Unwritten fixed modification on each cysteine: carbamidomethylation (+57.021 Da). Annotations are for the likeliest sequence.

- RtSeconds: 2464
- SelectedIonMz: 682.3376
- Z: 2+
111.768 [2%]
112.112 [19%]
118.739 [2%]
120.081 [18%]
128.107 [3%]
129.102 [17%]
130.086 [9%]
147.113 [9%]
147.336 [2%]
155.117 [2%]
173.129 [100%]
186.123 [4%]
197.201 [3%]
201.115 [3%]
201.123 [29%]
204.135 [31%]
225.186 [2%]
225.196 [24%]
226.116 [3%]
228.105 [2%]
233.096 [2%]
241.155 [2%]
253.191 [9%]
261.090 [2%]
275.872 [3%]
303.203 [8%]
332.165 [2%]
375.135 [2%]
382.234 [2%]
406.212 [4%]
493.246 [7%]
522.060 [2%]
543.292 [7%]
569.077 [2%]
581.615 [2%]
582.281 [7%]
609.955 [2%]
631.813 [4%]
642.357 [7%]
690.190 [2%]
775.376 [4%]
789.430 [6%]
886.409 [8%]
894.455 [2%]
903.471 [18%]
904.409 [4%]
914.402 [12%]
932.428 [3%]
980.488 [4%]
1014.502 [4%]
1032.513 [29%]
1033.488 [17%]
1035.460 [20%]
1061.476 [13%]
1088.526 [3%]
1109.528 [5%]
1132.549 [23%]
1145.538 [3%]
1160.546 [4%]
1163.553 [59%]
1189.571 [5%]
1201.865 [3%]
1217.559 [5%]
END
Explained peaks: none
Candidate sequences: unassigned

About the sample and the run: Cleavage enzyme: trypsin. The instrument was Q Exactive.